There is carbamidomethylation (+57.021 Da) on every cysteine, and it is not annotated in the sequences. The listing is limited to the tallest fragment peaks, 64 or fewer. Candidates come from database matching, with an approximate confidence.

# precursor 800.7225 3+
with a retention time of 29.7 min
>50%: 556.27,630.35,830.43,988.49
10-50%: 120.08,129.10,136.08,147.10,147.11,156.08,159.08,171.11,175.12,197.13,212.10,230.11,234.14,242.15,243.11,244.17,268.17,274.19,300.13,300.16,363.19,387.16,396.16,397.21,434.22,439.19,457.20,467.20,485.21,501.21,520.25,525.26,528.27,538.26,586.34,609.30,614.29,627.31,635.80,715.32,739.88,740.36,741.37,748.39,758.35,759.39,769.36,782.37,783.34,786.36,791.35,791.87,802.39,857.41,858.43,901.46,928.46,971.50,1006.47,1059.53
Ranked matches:
1. SSGGPAVAMVAGGGGGGAASAAEPVAESK (confidence 99%)
Chemical formula: C98H162N30O38S | Calculated monoisotopic mass: 2399.1387 Da | Protein match: Large ribosomal subunit protein P2x (RPP2C, Q9LH85) | Protein positions: 66-94 | Organism: Arabidopsis thaliana | Order not fixed by the main ion series: S1-A6, G12-A18, P24-V25
Peak identities: y6 = 630.35, y10 = 988.49, y8 = 830.43, b7 = 556.27, y9 = 901.46, y11 = 1059.53, y2 = 234.14, b8 = 627.31, y7 = 759.39, y4 = 434.22, b6 = 457.20, b10 = 857.41, b9 = 758.35, b7-H2O = 538.26, y1-H2O = 129.10, int AGGG = 243.11, y7-H2O = 741.37, int PV = 197.13, y1 = 147.11, int GGP = 212.10, b8-H2O = 609.30, int AAS = 230.11, int AV = 171.11, b6-H2O = 439.19, y3 = 363.19, b11 = 928.46, int PAV = 268.17, int AVA = 242.15, int AS = 159.08

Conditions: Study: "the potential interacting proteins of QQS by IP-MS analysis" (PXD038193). The specimen is from Arabidopsis thaliana. Conditions of this sample: material: anthers; time: flower stage 12-15; genotype: QQS overexpression (35S:QQS-GFP); extract: anti-GFP immunoprecipitation. Cleavage enzyme: trypsin. Spectra were acquired by HCD fragmentation; the instrument was LTQ.